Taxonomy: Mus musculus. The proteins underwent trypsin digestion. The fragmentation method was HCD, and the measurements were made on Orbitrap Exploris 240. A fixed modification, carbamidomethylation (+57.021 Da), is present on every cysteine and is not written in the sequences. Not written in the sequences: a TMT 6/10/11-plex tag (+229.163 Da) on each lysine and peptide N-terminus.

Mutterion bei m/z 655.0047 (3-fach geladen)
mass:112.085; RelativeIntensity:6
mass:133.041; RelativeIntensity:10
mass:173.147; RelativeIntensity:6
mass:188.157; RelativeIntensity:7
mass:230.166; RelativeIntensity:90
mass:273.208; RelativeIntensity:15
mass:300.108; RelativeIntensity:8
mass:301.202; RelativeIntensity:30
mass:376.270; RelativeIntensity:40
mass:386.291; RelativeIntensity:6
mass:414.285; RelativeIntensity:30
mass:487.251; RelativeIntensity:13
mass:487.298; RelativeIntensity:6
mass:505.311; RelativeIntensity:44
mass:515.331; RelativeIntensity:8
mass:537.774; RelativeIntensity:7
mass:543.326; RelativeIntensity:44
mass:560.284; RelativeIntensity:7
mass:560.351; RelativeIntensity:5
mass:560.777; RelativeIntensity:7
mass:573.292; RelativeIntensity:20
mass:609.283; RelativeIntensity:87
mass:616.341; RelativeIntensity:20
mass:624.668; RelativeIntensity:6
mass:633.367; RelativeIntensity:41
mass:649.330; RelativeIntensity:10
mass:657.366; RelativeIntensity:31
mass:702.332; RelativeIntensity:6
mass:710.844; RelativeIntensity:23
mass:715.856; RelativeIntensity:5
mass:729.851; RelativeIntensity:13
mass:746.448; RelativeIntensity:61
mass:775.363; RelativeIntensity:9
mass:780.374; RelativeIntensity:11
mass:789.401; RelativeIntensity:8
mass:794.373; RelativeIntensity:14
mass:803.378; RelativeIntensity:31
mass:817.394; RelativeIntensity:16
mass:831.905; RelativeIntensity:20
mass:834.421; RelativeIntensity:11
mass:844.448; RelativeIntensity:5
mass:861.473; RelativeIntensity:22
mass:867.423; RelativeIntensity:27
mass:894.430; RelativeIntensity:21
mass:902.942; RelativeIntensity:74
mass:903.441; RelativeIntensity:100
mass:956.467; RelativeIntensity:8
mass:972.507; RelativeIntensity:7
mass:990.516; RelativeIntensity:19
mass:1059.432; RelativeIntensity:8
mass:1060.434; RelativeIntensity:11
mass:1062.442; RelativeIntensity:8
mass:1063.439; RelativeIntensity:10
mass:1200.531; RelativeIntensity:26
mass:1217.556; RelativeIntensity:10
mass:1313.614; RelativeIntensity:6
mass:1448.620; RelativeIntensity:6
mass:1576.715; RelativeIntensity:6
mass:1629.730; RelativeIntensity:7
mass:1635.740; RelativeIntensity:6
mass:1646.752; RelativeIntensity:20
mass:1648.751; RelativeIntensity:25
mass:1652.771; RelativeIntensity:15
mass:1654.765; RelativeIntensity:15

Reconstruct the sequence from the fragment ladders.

Taking the precursor at m/z 655.0047 with its charge of 3+, we get a neutral mass of 1961.992 Da.

Beginning at water plus a proton (19.018), read the y ions from the C-terminus:
y1 376.270: +357.252 = K(+229.16)
y2 505.311: +129.041 = E
y3 633.367: +128.056 = Q
y4 746.448: +113.081 = L/I
y5 861.473: +115.025 = D
y6 990.516: +129.043 = E
Last y ion to whole peptide (MH+): 972.48 = unidentified residues

The b ions, taken from the N-terminus, build up from a proton (1.007):
b1 301.202: +300.195 = A with the terminal +229.16
b2 414.285: +113.083 = L/I
b3 543.326: +129.041 = E
b4 657.366: +114.040 = N
b5 817.394: +160.028 = C(+57.02)
b 1217.556: +400.162 = unidentified residues

The complement of y 990.516 lies 156.10 from b 817.394: R

This spectrum was matched to ALENCREDLQEK, which has a computed mass of 1962.025 Da. The ladders do not distinguish L from I.

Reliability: high, 99%
What each peak is: 230.17 is cleaved tag, 609.28 is b8++, 746.45 is y4, 505.31 is y2, 543.33 is b3, 633.37 is y3, 376.27 is y1, 657.37 is b4, 414.29 is b2, 301.20 is b1, 1200.53 is b8-NH3, 710.84 is y9++, 861.47 is y5, 616.34 is y3-NH3, 831.91 is y11++, 990.52 is y6, 817.39 is b5, 273.21 is a1, 794.37 is b11++, 487.25 is b6++, 729.85 is b10++, 133.04 is imm. C(cam), 649.33 is p-NH3+++, 1217.56 is b8, 775.36 is y10++, 956.47 is b6-NH3, 515.33 is a3, 789.40 is a5, 972.51 is y6-H2O, 487.30 is y2-H2O, 1313.61 is b9-NH3, 112.09 is imm. R-NH3, 702.33 is y9-NH3++, 386.29 is a2, 844.45 is y5-NH3